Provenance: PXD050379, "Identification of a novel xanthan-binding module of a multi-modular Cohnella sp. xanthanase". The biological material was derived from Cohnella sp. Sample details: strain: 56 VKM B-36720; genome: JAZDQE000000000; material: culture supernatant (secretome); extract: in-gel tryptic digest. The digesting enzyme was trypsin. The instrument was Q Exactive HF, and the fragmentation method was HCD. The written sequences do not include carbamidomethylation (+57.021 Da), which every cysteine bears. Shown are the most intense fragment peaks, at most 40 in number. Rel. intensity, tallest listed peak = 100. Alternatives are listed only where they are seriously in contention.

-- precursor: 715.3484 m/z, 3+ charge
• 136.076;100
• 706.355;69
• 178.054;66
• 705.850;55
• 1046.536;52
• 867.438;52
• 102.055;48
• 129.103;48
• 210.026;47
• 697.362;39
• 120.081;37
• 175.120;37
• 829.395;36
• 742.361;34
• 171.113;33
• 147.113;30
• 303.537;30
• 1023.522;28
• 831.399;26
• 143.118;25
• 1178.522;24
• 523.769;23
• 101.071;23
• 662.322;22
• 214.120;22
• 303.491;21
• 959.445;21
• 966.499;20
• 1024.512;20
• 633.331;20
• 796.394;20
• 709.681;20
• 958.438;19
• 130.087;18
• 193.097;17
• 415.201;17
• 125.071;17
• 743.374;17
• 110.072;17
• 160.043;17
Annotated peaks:
175.12	y1 +R
742.36	y6
829.40	y7 +S
415.20	y7++
958.44	y8 +E
1178.52	y10 +GY
633.33	b5
796.39	b6 +Y
867.44	b7 +A
966.50	b8 +V
1023.52	b9 +G
709.68	prec-NH3+++
102.06	imm E
110.07	imm H
120.08	imm F
136.08	imm Y
959.45	y8 iso1
Suggested sequence: RYEIAYAVGYESPEHFGR (prob. 99%)
Chemical formula: C98H138N26O29
Mass error: +5.2 ppm
Backbone bonds with an ion: 9 of 17
Protein: Response regulator (KB449_19595, A0ABT6TKD5)
Location: 509-526
Precursor neutral mass: 2143.023 Da
Stretches of unproven order: R1-A5, P13-G17